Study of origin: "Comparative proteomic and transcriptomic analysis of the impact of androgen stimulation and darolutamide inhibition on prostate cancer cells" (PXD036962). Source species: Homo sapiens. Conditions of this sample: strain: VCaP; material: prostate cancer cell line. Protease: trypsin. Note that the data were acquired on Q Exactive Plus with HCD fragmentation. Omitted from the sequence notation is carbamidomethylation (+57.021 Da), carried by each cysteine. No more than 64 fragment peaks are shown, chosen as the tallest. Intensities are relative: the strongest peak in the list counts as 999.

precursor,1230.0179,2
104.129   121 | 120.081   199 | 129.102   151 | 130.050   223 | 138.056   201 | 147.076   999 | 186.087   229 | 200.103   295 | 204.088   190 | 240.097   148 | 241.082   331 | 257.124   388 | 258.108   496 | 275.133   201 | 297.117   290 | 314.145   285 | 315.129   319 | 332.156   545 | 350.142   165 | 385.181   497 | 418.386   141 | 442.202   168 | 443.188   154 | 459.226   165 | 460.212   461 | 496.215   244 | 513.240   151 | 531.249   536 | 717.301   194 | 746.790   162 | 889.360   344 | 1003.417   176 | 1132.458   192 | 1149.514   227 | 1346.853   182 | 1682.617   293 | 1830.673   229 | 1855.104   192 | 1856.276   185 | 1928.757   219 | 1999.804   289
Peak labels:
| m/z | ion |
|---|---|
| 147.076 | y1 |
| 275.133 | y2 |
| 332.156 | y3 |
| 460.212 | y4 |
| 531.249 | y5 |
| 459.226 | b4 |
| 717.301 | b6 |
| 889.360 | b8 |
| 1003.417 | b9 |
| 1132.458 | b10 |
| 1682.617 | b14 |
| 1928.757 | b16 |
| 1999.804 | b17 |
| 130.050 | y1-NH3 |
| 257.124 | y2-H2O |
| 258.108 | y2-NH3 |
| 314.145 | y3-H2O |
| 315.129 | y3-NH3 |
| 443.188 | y4-NH3 |
| 442.202 | b4-NH3 |
| 186.087 | int QG |
| 200.103 | int AQ |
| 385.181 | int AQGQ |
| 120.081 | imm(F) |
Suggested sequence: SSQREEGDNEEEEYFVAQGQQ
Probability correct: 99%
Elemental formula: C100H147N29O44; Calculated monoisotopic mass: 2458.0157 Da; Explained intensity: 70%; Cleavages seen: 11 of 20; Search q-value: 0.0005; Protein match: Solute carrier family 35 member C2 (SLC35C2, Q9NQQ7); Organism: Homo sapiens